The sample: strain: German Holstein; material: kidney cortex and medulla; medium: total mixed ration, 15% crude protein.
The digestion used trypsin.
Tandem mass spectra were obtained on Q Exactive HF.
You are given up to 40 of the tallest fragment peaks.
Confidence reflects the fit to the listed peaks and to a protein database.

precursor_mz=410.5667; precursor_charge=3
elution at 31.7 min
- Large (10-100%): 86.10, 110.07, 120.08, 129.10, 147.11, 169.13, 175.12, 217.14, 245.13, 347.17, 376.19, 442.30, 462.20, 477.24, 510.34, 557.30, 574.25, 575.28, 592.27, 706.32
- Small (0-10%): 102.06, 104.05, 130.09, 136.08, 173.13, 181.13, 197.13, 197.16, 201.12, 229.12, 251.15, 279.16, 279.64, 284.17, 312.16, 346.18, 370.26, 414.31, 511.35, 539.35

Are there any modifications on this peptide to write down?
None to report.

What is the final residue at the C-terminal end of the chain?
R = arginine.

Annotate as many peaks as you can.
- 175.12: y1 +R
- 376.19: y3 +SN
- 477.24: y4 +T
- 592.27: y5 +D
- 442.30: b4
- 539.35: b5 +P
- 574.25: y5-H2O
- 414.31: a4
- 312.16: int(PVD)
- 86.10: immonium L/I

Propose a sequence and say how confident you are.
KISIPVDTSNR
Confidence in the match: firm, 99%
Also possible: none close

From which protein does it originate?
T-complex protein 1 subunit gamma (CCT3, Q3T0K2), residues 139 to 149.

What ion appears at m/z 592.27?
The ion at m/z 592.27 is y5, corresponding to the last 5 residues (DTSNR), charge 1+.

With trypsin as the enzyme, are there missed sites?
Yes, 1: after K1.

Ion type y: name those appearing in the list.
y1, y3, y4 and y5.